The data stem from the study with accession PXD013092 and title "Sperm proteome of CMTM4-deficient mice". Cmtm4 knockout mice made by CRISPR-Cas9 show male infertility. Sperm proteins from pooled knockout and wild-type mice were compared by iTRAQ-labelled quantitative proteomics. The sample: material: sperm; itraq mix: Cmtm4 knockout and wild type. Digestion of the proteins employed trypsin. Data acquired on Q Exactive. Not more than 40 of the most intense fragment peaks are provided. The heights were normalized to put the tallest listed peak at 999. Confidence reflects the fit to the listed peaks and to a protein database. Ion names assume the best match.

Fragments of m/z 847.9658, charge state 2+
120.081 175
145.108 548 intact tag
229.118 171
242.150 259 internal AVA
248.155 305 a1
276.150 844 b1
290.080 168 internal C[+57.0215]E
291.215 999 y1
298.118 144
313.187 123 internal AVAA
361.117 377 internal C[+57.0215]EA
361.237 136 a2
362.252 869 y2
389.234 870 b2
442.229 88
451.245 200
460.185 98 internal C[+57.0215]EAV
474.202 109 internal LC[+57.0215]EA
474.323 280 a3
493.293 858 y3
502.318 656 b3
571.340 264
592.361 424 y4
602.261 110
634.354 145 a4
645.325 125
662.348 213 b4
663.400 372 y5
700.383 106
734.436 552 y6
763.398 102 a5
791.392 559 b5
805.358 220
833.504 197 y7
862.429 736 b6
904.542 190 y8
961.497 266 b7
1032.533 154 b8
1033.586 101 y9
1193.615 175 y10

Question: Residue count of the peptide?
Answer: Length: 13 residues.

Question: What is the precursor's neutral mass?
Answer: The neutral mass is 1693.917 Da, from (m/z − 1.00728) × 2.

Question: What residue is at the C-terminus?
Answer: That is lysine (K).

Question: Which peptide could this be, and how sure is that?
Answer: [+144.1021]-MLLC[+57.0215]EAVAAVMAK[+144.1021] - high

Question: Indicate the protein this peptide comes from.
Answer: Arginine--tRNA ligase, cytoplasmic (Rars1, Q9D0I9), residues 635 to 647.

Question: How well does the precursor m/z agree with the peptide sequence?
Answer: Calculation gives m/z 847.9659, hence an error of -0.1 ppm.

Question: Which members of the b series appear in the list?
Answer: b1, b2, b3, b4, b5, b6, b7 and b8.

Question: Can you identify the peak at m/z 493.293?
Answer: The peak at m/z 493.293 comes from y3, that is, the last 3 residues (MAK), charge 1+.